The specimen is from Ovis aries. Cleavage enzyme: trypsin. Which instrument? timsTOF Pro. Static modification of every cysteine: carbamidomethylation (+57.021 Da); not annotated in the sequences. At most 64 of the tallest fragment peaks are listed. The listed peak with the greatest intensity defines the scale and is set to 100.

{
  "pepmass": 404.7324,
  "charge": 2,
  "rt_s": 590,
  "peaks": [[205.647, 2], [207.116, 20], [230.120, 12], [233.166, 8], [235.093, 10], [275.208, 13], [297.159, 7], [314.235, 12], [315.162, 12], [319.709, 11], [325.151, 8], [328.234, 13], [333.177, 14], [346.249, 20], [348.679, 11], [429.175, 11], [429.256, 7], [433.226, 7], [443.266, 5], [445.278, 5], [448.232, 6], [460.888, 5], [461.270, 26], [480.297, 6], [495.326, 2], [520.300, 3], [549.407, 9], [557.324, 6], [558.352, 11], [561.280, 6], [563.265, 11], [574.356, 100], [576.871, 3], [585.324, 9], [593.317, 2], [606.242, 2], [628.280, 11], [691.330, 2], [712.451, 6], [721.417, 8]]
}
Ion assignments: {"y2 +KK": 275.208, "y3 +A": 346.249, "y4 +D": 461.270, "y5 +L": 574.356, "y6 +F": 721.417, "y3-H2O": 328.234, "y4-H2O": 443.266, "y5-NH3": 557.324, "a2": 207.116}
Call: SFLDAKK
Match probability: 99%
Mods: none
Explained intensity: 48%
Backbone bonds with an ion: 5 of 6